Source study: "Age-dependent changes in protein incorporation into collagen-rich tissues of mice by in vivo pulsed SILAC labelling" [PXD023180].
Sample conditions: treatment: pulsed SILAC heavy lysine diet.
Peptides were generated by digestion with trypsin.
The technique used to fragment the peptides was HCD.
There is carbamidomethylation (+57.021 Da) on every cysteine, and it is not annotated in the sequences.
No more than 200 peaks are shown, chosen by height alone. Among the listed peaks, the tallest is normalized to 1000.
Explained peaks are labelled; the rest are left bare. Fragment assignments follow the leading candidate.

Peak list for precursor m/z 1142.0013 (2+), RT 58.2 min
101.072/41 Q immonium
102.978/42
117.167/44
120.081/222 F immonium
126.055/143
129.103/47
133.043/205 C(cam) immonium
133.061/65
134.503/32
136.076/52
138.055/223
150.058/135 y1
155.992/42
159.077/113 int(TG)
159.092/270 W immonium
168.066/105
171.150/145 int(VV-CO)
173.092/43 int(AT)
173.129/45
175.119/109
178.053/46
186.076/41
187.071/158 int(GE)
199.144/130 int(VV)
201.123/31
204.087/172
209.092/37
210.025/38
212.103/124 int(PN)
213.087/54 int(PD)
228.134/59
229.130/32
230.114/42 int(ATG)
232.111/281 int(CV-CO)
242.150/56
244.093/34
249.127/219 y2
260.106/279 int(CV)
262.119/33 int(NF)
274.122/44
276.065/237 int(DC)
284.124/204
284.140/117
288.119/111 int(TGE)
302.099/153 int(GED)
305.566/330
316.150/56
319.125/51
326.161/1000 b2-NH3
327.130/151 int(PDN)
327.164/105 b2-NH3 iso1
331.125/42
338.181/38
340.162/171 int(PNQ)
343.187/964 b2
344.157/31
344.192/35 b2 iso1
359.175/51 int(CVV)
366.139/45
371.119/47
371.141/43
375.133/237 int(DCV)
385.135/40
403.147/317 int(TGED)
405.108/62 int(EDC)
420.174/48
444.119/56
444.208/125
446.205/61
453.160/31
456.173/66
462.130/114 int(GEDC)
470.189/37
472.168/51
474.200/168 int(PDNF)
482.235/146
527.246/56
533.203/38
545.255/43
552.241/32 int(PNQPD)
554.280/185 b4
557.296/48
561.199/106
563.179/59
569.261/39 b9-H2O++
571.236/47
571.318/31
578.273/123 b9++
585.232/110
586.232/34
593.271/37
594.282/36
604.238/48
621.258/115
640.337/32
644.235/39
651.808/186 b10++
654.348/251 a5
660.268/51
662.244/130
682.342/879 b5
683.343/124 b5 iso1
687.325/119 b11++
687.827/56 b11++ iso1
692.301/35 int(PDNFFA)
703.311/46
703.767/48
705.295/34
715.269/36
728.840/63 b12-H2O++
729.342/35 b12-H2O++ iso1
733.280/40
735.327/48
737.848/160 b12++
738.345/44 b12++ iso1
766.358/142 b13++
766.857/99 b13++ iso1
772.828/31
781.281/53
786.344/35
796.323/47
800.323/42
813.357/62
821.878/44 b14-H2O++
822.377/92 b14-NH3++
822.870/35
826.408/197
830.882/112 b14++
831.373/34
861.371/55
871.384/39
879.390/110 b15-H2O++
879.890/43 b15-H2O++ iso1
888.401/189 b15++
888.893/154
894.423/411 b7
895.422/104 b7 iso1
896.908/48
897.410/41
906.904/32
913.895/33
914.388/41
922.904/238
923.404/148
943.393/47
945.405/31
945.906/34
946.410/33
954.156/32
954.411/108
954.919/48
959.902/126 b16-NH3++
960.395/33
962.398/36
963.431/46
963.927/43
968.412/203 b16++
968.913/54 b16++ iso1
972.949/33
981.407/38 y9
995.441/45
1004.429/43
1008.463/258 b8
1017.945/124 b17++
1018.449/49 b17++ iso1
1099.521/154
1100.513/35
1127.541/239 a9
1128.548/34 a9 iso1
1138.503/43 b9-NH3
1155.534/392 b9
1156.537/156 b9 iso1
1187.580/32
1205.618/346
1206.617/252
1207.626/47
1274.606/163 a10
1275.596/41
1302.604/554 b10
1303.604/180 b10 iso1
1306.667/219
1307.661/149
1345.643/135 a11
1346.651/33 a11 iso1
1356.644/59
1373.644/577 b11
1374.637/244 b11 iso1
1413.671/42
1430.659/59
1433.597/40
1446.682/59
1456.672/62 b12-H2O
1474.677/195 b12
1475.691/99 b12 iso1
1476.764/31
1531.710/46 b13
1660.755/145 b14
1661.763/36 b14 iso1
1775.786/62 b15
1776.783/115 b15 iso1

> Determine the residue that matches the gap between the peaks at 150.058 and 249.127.
The residue matching the gap of 99.069 is valine (V), residue mass 99.068.

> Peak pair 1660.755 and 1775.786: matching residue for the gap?
The match is aspartate (D): gap 115.031, residue mass 115.027.

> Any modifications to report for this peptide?
Nope.

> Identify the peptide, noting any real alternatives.
WRPNQPDNFFATGEDCVVM
How sure: confident, 99%
Lower-ranked matches: -

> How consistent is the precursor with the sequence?
The deviation from the calculated m/z of 1142.0015 is -0.2 ppm.

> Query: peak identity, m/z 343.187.
m/z 343.187 is due to b2, that is, the first 2 residues (WR), charge 1+.